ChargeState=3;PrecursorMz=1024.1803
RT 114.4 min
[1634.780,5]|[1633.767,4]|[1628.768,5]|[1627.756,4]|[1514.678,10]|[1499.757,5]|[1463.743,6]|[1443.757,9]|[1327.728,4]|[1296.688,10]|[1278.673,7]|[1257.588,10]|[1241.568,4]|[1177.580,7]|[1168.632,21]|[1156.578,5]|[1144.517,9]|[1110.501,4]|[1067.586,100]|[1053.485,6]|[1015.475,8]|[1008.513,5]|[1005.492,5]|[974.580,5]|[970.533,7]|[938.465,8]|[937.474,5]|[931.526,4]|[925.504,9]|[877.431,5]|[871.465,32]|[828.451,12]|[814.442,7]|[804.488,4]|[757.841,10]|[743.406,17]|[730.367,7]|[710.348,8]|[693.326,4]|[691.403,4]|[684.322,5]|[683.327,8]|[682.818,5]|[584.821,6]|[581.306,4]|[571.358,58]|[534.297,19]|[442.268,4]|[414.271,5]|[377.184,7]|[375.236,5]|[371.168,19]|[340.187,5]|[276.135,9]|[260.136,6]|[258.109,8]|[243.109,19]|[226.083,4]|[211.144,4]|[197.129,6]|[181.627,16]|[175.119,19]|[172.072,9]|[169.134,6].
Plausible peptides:
1) NGAQPLEDLDGFQELFQTPVGAGDPVTVR (confidence 0.99)
Molecular formula: C135H208N36O46
Mass error: +4.8 ppm
Explained intensity: 74%
Stretches of unproven order: N1-G2, P5-L6, D8-L9, Q13-E14, G23-D24, P25-V26, T27-V28
Fragment matches:
int PV-CO 169.13
b2 172.07
y1 175.12
int PV 197.13
int PL 211.14
b3-NH3 226.08
b3 243.11
int QE 258.11
int FQ 276.14
int PLE 340.19
b4 371.17
y3 375.24
int FQT 377.18
y11++ 534.30
y5 571.36
b6 581.31
y12++ 584.82
int PLEDLD 683.33
b7-NH3 693.33
b7 710.35
y7 743.41
y8 814.44
y9 871.47
b9 938.47
y10 970.53
b10 1053.49
y11 1067.59
b11 1110.50
y12 1168.63
b12 1257.59
y13-H2O 1278.67
y13 1296.69
y14 1443.76
b14 1514.68
b15 1627.76
b15 isotope 1628.77

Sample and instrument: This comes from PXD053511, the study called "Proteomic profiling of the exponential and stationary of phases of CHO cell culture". The sample derives from Cricetulus griseus. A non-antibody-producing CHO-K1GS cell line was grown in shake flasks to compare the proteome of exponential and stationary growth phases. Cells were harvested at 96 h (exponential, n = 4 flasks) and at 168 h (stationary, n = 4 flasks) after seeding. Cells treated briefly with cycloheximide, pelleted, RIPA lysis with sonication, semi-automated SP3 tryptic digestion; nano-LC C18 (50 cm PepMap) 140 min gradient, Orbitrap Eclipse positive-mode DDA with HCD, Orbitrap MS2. Protease for the digest: trypsin. Note that the data were acquired on Orbitrap Eclipse with HCD fragmentation.